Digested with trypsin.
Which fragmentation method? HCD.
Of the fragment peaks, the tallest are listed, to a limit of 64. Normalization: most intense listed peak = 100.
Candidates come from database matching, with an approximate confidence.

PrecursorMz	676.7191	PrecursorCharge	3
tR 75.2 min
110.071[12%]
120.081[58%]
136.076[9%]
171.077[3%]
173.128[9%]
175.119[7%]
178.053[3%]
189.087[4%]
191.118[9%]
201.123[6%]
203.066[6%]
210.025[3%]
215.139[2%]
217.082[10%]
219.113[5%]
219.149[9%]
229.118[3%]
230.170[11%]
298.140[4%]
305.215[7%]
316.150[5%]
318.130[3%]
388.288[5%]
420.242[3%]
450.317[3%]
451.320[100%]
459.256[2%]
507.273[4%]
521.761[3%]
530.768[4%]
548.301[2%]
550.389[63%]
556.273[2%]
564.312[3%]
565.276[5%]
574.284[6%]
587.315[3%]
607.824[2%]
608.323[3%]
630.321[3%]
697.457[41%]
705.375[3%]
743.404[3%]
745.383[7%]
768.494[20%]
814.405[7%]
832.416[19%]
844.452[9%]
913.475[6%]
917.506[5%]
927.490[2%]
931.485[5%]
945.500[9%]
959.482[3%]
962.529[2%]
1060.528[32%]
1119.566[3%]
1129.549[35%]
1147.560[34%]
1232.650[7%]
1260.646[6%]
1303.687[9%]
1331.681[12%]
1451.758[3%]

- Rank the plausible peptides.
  {"TDTIRSASIDSLAFVK[TMTpro]": "99%"}

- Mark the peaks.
  imm. F at 120.081 | internal-SI-CO at 173.128 | a2 at 189.087 | internal-AF-CO at 191.118 | internal-SI at 201.123 | internal-DS at 203.066 | internal-TI at 215.139 | b2 at 217.082 | internal-AF at 219.113 | internal-ID at 229.118 | internal-SID-H2O at 298.140 | tag ion at 305.215 | internal-SID at 316.150 | b3 at 318.130 | y1 at 451.320 | b10-H2O^2+ at 521.761 | b10^2+ at 530.768 | y2 at 550.389 | b11-H2O^2+ at 565.276 | b11^2+ at 574.284 | b5 at 587.315 | y3 at 697.457 | b7 at 745.383 | y4 at 768.494 | b8-H2O at 814.405 | b8 at 832.416 | a9 at 917.506 | b9-H2O at 927.490 | b9 at 945.500 | b10 at 1060.528 | a11 at 1119.566 | b11-H2O at 1129.549 | b11 at 1147.560 | a12 at 1232.650 | b12 at 1260.646 | a13 at 1303.687 | b13 at 1331.681